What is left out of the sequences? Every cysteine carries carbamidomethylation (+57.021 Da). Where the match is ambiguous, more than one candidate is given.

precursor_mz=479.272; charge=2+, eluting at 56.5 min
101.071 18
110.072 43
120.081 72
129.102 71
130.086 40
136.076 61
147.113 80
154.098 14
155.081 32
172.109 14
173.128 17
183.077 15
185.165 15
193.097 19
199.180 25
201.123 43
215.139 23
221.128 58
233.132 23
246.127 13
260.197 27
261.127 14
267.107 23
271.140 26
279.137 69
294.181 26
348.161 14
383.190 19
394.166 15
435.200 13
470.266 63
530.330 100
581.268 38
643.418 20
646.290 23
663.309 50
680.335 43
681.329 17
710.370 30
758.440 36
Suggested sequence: QADIGNVIK (confidence 99%)
Elemental formula: C41H72N12O14; Matched intensity: 43%; Bond coverage: 5 of 8; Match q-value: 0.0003; Precursor neutral mass: 956.529 Da
What each peak is: y5 at 530.330, y1 at 147.113, y1-H2O at 129.102, prec-H2O²⁺ at 470.266, b7-H2O at 680.335, y1-NH3 at 130.086, b6-H2O at 581.268, y7 at 758.440, y2 at 260.197, internal GNV at 271.140, y6 at 643.418, a1 at 101.071, b2-NH3 at 183.077, a2 at 172.109

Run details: The sample was digested using trypsin. Fragmentation type: HCD.